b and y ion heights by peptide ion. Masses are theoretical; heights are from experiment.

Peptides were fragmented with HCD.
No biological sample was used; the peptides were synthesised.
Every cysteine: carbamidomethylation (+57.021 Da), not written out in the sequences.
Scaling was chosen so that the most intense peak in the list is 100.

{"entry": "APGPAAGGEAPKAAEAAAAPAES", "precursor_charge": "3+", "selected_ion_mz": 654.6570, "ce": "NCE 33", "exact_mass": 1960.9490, "peak_list": [[106.050, 15, "y1"], [169.097, 92, "b2"], [226.119, 8, "b3"], [235.092, 17, "y2"], [306.130, 8, "y3"], [323.171, 12, "b4"], [394.208, 19, "b5"], [403.182, 100, "y4"], [465.246, 14, "b6"], [474.219, 9, "y5"], [502.762, 3, "b12 2+"], [522.267, 4, "b7"], [538.280, 12, "b13 2+"], [573.799, 12, "b14 2+"], [579.289, 3, "b8"], [638.320, 11, "b15 2+"], [673.839, 27, "b16 2+"], [687.331, 9, "y8"], [708.331, 28, "b9"], [709.357, 45, "b17 2+"], [744.876, 35, "b18 2+"], [779.368, 63, "b10"], [780.394, 37, "b19 2+"], [828.921, 3, "b20 2+"], [864.439, 2, "b21 2+"], [876.421, 5, "b11"], [1004.516, 7, "b12"], [1075.553, 11, "b13"], [1146.590, 9, "b14"], [1275.633, 2, "b15"], [1559.781, 1, "b19"]]}

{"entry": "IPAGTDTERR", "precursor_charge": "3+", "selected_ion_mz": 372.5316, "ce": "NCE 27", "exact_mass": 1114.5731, "peak_list": [[166.114, 3, "y2 2+"], [175.119, 6, "y1"], [211.144, 2, "b2"], [281.159, 22, "y4 2+"], [331.220, 6, "y2"], [389.196, 2, "y6 2+"], [417.707, 32, "y7 2+"], [453.225, 93, "y8 2+"], [501.752, 100, "y9 2+"], [561.310, 2, "y4"], [834.406, 1, "y7"]]}

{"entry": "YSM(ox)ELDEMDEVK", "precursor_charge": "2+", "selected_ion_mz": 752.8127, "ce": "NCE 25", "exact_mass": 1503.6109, "peak_list": [[147.113, 29, "y1"], [246.181, 26, "y2"], [251.103, 37, "b2"], [375.224, 14, "y3"], [398.138, 14, "b3"], [490.251, 21, "y4"], [527.181, 31, "b4"], [621.291, 26, "y5"], [627.765, 85, "y10 2+"], [640.265, 17, "b5"], [671.281, 42, "y11 2+"], [750.334, 25, "y6"], [865.361, 100, "y7"], [978.445, 79, "y8"], [1107.487, 80, "y9"], [1254.523, 50, "y10"], [1259.444, 6, "b10"], [1341.555, 33, "y11"], [1358.513, 6, "b11"]]}

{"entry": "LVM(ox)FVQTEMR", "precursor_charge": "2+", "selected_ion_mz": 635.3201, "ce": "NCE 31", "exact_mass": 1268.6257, "peak_list": [[175.119, 16, "y1"], [213.160, 32, "b2"], [306.159, 16, "y2"], [360.195, 37, "b3"], [435.202, 8, "y3"], [507.264, 11, "b4"], [529.244, 13, "y8 2+"], [536.250, 20, "y4"], [664.308, 55, "y5"], [763.377, 58, "y6"], [910.445, 100, "y7"], [1057.480, 47, "y8"]]}

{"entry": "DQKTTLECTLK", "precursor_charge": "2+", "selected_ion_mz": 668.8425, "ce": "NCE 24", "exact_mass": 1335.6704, "peak_list": [[147.113, 9, "y1"], [244.093, 37, "b2"], [260.197, 6, "y2"], [361.245, 4, "y3"], [372.188, 12, "b3"], [473.235, 17, "b4"], [521.275, 15, "y4"], [539.248, 1, "b9 2+"], [547.300, 73, "y9 2+"], [574.283, 4, "b5"], [611.329, 100, "y10 2+"], [650.318, 21, "y5"], [687.367, 6, "b6"], [763.402, 16, "y6"], [816.410, 5, "b7"], [864.450, 41, "y7"], [965.497, 91, "y8"], [976.440, 2, "b8"], [1077.488, 3, "b9"], [1093.592, 26, "y9"], [1190.572, 5, "b10"]]}

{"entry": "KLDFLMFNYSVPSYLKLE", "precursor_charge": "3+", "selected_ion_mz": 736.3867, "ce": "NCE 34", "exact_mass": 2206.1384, "peak_list": [[148.060, 9, "y1"], [242.186, 17, "b2"], [261.145, 8, "y2"], [357.213, 5, "b3"], [389.239, 37, "y3"], [425.239, 100, "y7 2+"], [448.241, 2, "b7 2+"], [474.774, 3, "y8 2+"], [502.324, 14, "y4"], [504.282, 5, "b4"], [505.262, 4, "b8 2+"], [586.794, 6, "b9 2+"], [617.366, 19, "b5"], [630.310, 3, "b10 2+"], [665.387, 14, "y5"], [748.406, 32, "b6"], [752.419, 19, "y6"], [849.472, 87, "y7"], [895.475, 17, "b7"], [948.540, 5, "y8"], [1009.518, 21, "b8"], [1035.572, 3, "y9"], [1172.581, 4, "b9"], [1259.613, 6, "b10"], [1358.681, 3, "b11"]]}

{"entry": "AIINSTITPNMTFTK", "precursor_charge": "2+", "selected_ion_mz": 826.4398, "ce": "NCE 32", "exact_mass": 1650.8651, "peak_list": [[147.113, 10, "y1"], [185.128, 71, "b2"], [248.160, 11, "y2"], [298.213, 20, "b3"], [395.229, 16, "y3"], [412.255, 13, "b4"], [419.710, 3, "y7 2+"], [470.234, 5, "y8 2+"], [496.277, 21, "y4"], [499.287, 4, "b5"], [600.335, 3, "b6"], [627.317, 9, "y5"], [741.360, 7, "y6"], [814.467, 1, "b8"], [838.413, 100, "y7"], [939.460, 84, "y8"], [1052.544, 39, "y9"], [1153.592, 29, "y10"], [1240.624, 29, "y11"], [1354.667, 27, "y12"], [1467.751, 6, "y13"]]}

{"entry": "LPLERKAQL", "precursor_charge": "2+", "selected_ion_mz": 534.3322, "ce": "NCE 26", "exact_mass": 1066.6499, "peak_list": [[211.144, 5, "b2"], [260.160, 3, "y2"], [324.228, 2, "b3"], [429.264, 4, "y7 2+"], [453.271, 2, "b4"], [468.785, 22, "b8 2+"], [477.790, 100, "y8 2+"], [609.372, 1, "b5"], [615.394, 4, "y5"], [737.467, 3, "b6"], [744.436, 6, "y6"], [808.504, 6, "b7"], [857.520, 14, "y7"], [954.573, 9, "y8"]]}

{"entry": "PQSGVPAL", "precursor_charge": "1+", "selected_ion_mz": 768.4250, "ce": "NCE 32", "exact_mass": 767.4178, "peak_list": [[203.139, 2, "y2"], [226.119, 100, "b2"], [300.192, 56, "y3"], [313.151, 47, "b3"], [370.172, 83, "b4"], [399.260, 4, "y4"], [469.241, 96, "b5"], [566.293, 5, "b6"], [637.330, 5, "b7"]]}